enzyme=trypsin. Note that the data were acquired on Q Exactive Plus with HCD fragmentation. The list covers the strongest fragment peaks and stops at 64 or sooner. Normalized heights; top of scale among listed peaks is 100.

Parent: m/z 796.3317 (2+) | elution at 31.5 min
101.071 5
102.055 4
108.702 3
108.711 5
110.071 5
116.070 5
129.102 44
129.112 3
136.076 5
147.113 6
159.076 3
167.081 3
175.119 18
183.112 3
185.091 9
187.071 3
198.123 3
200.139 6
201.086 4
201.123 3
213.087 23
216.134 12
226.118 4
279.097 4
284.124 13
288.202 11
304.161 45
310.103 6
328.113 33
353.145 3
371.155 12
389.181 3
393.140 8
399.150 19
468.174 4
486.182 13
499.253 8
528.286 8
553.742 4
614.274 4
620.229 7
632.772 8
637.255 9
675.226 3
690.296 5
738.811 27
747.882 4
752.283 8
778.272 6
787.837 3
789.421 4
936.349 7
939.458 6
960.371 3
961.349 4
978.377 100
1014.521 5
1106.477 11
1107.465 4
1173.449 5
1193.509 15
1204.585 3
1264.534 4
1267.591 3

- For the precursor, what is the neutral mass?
  By the relation M = (m/z − 1.00728) × 2, M is 1590.649 Da.

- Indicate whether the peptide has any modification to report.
  Yes. Modification entry: dioxidation on W10.

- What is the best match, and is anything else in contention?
  1. DPDASKPEDW(+31.99)DER, 0.90

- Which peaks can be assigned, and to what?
  - imm. E, 102.055
- imm. R, 129.112
- int(AS), 159.076
- y1, 175.119
- a2, 185.091
- int(DA), 187.071
- int(SK-H2O), 198.123
- b2, 213.087
- int(SK), 216.134
- int(PDA), 284.124
- y2, 304.161
- b3-H2O, 310.103
- b3, 328.113
- a4, 371.155
- b4, 399.150
- b5-H2O, 468.174
- b5, 486.182
- int(PDASK), 499.253
- y8^2, 553.742
- b6, 614.274
- y4-NH3, 620.229
- y10^2, 632.772
- y4, 637.255
- int(PEDW(+31.99)D), 675.226
- y11^2, 690.296
- y12^2, 738.811
- y5, 752.283
- y7-H2O, 960.371
- y7-NH3, 961.349
- y7, 978.377
- y8, 1106.477
- b10, 1173.449
- y9, 1193.509
- y10, 1264.534

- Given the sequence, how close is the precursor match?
  Computed m/z 796.3290, giving +3.4 ppm error.